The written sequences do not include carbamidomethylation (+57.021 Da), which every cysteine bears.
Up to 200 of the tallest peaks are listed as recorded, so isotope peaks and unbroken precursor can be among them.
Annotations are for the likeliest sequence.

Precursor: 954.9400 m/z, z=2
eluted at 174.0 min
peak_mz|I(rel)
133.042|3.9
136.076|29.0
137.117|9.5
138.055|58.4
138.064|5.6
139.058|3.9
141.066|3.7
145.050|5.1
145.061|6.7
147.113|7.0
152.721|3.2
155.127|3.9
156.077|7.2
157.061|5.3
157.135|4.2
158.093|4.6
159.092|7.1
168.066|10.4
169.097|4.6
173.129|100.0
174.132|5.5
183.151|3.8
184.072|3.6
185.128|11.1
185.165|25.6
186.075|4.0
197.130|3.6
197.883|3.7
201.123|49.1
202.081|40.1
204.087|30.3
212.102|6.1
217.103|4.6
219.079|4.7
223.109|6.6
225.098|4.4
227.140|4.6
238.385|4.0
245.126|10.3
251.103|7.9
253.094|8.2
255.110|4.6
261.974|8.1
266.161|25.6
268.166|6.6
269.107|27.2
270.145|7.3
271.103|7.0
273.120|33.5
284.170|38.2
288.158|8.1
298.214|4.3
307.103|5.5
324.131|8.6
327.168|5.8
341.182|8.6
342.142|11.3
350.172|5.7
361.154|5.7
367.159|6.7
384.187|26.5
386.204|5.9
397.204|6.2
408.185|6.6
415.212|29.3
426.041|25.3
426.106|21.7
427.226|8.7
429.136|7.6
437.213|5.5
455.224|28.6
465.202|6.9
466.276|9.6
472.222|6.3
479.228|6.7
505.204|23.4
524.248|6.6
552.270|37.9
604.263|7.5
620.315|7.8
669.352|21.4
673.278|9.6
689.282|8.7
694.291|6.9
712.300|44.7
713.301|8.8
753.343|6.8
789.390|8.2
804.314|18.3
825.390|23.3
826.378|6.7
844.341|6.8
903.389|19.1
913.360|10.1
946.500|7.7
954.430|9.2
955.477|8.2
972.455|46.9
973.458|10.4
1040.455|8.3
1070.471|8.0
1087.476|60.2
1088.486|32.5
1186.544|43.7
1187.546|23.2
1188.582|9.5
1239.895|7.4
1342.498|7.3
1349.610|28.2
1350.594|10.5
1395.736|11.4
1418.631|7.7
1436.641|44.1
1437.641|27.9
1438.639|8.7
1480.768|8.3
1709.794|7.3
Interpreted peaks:
y1 +K	147.113
y2 +H	284.170
y3 +M	415.212
y4 +H	552.270
y5 +C	712.300
y6 +L	825.390
y7 +F	972.455
y8 +D	1087.476
y9 +V	1186.544
y10 +Y	1349.610
y11 +S	1436.641
b2 +SL	201.123
b3 +S	288.158
y2-H2O	266.161
y11-H2O	1418.631
b3-H2O	270.145
b4-H2O	327.168
b5-H2O	384.187
b6-H2O	455.224
a2	173.129
int SG	145.061
int SGG-H2O	184.072
int SGG	202.081
int SY-CO	223.109
int SY	251.103
int HM	269.107
int SGGA	273.120
int SYV	350.172
int CHM	429.136
imm. C(cam)	133.042
imm. Y	136.076
a2 iso1	174.132
y5 iso1	713.301
y7 iso1	973.458
y8 iso1	1088.486
y9 iso1	1187.546
y11 iso1	1437.641
y11 iso2	1438.639
Rank 1: SLSGGASYVDFLCHMHK [0.99]
Mods: only the fixed ones | Formula: C83H125N23O25S2 | Monoisotopic mass: 1907.8658 Da | Matched intensity: 57% | Backbone bonds with an ion: 13 of 16 | From protein: Protein transport protein Sec24C (SEC24C, P53992) | Organism: Homo sapiens | Neutral mass: 1907.865 Da | Order not shown by the fragments: S1-L2, G4-A6

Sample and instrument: Organism of origin: Homo sapiens. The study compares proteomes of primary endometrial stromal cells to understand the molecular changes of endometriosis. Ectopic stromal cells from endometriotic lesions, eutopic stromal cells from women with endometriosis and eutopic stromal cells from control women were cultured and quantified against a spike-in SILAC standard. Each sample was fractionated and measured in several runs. Protease for the digest: trypsin. For these spectra the fragmentation method was HCD.